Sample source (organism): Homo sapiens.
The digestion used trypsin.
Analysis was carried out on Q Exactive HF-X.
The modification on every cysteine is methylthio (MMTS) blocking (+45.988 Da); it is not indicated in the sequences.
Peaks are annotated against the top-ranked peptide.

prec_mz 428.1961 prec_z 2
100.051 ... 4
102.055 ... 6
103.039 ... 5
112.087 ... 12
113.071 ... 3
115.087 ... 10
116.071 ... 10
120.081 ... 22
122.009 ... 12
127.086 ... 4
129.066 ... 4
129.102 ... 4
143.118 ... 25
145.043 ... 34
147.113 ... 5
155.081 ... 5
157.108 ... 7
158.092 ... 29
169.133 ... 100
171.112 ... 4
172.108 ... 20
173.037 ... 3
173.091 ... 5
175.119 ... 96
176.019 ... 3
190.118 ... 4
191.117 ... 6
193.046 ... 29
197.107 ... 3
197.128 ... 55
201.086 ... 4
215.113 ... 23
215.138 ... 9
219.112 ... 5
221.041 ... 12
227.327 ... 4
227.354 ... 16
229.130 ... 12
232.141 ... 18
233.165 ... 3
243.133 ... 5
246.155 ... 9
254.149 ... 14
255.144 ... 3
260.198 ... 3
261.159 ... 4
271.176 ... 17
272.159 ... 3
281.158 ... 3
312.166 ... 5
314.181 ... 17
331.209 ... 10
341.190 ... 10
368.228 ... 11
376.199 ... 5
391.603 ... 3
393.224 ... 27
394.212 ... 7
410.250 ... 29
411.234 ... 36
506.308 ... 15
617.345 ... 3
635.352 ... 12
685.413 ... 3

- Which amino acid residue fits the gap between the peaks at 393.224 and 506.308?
  The match is leucine or isoleucine (L/I): gap 113.084, residue mass 113.084.

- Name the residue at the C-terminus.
  R, arginine.

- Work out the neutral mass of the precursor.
  854.378 Da. Working: subtract the proton mass 1.00728 from the m/z, then multiply by 2.

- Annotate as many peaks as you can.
  y1 at 175.119, y2 at 246.155, y3 at 393.224, y4 at 506.308, y5 at 635.352, b2 at 221.041, y1-18 at 157.108, y1-17 at 158.092, y2-17 at 229.130, y3-17 at 376.199, y5-18 at 617.345, a1 at 122.009, a2 at 193.046, Imm-E at 102.055, Imm-R-17 at 112.087, Imm-F at 120.081

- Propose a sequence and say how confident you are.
  CAEIFAR
Estimated confidence: 0.98

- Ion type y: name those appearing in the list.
  y1, y2, y3, y4 and y5.